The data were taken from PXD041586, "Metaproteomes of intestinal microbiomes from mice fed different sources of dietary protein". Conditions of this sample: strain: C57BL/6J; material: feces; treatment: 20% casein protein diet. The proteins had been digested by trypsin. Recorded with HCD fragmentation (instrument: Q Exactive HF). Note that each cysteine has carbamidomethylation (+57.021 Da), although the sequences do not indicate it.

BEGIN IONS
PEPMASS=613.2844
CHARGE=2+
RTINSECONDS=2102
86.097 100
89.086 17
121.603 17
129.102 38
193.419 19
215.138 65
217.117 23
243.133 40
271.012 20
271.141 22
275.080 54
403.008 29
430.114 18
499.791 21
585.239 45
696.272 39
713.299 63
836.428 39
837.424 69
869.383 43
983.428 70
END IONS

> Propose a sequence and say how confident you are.
IENGVQACHPT, 0.99

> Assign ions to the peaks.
{"217.117": "y2", "585.239": "y5", "713.299": "y6", "869.383": "y8", "983.428": "y9", "243.133": "b2", "696.272": "y6-NH3", "215.138": "a2", "86.097": "imm. L/I"}